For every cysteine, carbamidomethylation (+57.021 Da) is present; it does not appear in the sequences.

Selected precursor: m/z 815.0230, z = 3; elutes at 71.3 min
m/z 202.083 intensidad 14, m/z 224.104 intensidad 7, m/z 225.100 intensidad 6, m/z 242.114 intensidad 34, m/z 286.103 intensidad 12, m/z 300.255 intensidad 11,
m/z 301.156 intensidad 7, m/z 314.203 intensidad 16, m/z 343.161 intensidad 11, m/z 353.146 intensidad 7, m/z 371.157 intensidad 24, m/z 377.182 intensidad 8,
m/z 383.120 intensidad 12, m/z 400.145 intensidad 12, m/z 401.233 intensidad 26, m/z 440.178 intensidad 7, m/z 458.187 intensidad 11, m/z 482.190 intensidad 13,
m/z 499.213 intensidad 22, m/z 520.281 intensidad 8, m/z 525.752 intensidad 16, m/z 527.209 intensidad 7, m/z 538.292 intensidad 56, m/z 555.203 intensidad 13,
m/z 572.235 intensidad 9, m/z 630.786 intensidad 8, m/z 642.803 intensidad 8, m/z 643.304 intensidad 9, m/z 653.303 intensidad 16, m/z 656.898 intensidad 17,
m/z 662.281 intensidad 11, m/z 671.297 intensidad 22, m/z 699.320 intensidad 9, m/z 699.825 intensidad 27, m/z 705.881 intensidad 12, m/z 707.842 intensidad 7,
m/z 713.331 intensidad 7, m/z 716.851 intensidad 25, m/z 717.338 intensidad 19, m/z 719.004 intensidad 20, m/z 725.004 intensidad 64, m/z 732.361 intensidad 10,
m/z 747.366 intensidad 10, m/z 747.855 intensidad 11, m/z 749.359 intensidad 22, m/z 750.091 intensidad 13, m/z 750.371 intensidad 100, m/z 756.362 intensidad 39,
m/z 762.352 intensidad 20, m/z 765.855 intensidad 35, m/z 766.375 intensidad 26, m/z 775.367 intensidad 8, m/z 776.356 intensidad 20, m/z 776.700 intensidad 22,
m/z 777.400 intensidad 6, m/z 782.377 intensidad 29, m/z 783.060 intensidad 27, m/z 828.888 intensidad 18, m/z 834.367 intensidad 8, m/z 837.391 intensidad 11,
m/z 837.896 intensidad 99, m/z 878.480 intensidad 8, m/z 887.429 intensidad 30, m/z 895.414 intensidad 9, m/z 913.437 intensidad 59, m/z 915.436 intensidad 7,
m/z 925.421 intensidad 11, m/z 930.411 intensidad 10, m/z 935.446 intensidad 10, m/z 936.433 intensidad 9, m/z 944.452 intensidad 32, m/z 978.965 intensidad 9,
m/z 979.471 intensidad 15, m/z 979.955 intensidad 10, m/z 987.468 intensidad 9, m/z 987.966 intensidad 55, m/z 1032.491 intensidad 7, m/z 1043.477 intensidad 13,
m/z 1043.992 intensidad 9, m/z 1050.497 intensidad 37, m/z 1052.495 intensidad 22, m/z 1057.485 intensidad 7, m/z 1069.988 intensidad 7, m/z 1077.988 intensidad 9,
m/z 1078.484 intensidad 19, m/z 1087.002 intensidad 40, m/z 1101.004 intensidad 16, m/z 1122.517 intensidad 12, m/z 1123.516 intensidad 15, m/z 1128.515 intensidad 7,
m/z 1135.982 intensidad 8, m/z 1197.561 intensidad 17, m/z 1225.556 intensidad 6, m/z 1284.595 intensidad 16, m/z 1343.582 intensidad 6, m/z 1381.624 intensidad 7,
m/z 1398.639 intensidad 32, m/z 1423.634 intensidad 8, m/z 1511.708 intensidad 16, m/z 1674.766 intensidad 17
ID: TAS[+79.9663]ESNVYLNSFHYPDHSYK[+4.0251], probability 75% / TASES[+79.9663]NVYLNSFHYPDHSYK[+4.0251], probability 20%
Protein: Pleckstrin homology-like domain family B member 2 (PHLDB2, Q86SQ0)
Position in protein: 978-997
Ions assigned, taking the likeliest candidate:
- 202.083: int(SN)
- 225.100: int(HS)
- 242.114: b3-H3PO4
- 314.203: y2
- 371.157: b4-H3PO4
- 377.182: int(NVY)
- 401.233: y3
- 458.187: b5-H3PO4
- 520.281: y4-H2O
- 525.752: y8 2+
- 538.292: y4
- 572.235: b6-H3PO4
- 642.803: y10 2+
- 643.304: y10 2+ isotope
- 671.297: b7-H3PO4
- 699.825: y11 2+
- 732.361: y6-H2O
- 747.366: y12-H2O 2+
- 747.855: y12-NH3 2+
- 750.371: y6
- 756.362: y12 2+
- 828.888: y13-H2O 2+
- 834.367: b8-H3PO4
- 837.896: y13 2+
- 887.429: y14 2+
- 895.414: y7-H2O
- 913.437: y7
- 935.446: y15-H2O 2+
- 944.452: y15 2+
- 978.965: y16-H2O 2+
- 979.471: y16-H2O 2+ isotope
- 987.966: y16 2+
- 1032.491: y8-H2O
- 1043.477: y17-H2O 2+
- 1050.497: y8
- 1052.495: y17 2+
- 1087.002: y18-H3PO4 2+
- 1122.517: y19-H3PO4 2+
- 1135.982: y18 2+
- 1197.561: y9
- 1284.595: y10
- 1381.624: y11-NH3
- 1398.639: y11
- 1511.708: y12
- 1674.766: y13

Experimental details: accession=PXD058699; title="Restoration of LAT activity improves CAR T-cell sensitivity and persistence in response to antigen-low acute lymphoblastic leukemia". In terms of species, the sample is from Homo sapiens. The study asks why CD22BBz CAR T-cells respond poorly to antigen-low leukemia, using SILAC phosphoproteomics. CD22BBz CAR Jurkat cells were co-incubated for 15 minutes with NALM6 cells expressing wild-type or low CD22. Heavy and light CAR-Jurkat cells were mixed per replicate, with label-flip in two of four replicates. The sample: strain: Jurkat (CD22BBz CAR clone) co-incubated with NALM6; material: cells; time: 15 min co-incubation; extract: phosphopeptides (TiO2 and Fe-NTA enrichment); fraction: high pH fraction 5. Enzyme used for proteolysis: trypsin. Which instrument and fragmentation? Q Exactive HF-X and HCD.